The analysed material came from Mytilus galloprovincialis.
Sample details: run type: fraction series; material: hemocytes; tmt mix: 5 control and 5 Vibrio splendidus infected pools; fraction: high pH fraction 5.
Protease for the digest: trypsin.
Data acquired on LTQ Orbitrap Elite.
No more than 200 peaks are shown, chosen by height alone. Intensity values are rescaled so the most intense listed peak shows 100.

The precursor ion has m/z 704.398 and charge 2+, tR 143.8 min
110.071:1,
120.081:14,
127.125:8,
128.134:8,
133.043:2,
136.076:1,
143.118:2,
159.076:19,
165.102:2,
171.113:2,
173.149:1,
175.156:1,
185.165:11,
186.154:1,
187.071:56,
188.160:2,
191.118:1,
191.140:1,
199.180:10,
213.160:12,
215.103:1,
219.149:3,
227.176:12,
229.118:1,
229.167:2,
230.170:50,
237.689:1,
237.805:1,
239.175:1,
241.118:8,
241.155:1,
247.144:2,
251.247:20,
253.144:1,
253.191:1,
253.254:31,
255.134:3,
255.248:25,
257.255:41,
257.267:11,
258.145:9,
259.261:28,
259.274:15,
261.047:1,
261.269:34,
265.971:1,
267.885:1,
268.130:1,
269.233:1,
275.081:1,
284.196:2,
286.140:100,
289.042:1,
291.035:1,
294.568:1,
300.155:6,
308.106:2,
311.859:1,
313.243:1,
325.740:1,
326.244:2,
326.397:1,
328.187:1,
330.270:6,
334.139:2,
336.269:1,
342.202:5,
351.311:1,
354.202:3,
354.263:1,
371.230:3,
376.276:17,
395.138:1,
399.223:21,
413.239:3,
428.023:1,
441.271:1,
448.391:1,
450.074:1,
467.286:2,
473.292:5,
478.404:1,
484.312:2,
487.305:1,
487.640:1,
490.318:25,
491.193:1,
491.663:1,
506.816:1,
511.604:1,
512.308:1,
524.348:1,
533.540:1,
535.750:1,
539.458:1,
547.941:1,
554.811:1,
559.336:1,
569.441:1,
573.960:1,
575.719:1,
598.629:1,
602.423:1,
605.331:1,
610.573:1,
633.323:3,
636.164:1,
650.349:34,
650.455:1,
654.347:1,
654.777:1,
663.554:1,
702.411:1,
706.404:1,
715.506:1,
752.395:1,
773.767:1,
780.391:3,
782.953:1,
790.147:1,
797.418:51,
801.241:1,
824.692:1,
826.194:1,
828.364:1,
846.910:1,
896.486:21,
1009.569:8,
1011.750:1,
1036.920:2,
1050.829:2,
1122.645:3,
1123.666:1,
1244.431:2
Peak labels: 120.081 imm. F; 127.125 reporter ion; 128.134 reporter ion; 133.043 imm. C(cam); 143.118 int AV-CO; 159.076 a2; 171.113 int AV; 185.165 int VL-CO; 187.071 b2; 199.180 int LL-CO; 213.160 int VL; 219.149 int VF-CO; 227.176 int LL; 230.170 intact tag; 247.144 int VF; 258.145 a3; 268.130 b3-H2O; 275.081 int C(+57.02)N; 284.196 int AVL; 286.140 b3; 308.106 int FC(+57.02); 326.244 int VLL; 371.230 a4; 376.276 y1; 399.223 b4; 473.292 y2-NH3; 484.312 a5; 490.318 y2; 512.308 b5; 633.323 y3-NH3; 650.349 y3; 780.391 y4-NH3; 797.418 y4; 896.486 y5; 1009.569 y6; 1122.645 y7
Match: DAVLLVFC(+57.02)NK(+229.16), probability 99%
Modified residues: carbamidomethylation on C8 and a TMT 6/10/11-plex tag on K10
Chemical formula: C61[13C]4H107N14[15N]O17S
Explained intensity: 61%
Cleavages seen: 8 of 9
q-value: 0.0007
Source protein: ADP-ribosylation factor (MGAL_10B071477, A0A8B6D2T4)
Position in protein: 118-127
Taxon: Mytilus galloprovincialis
Precursor neutral mass: 1406.781 Da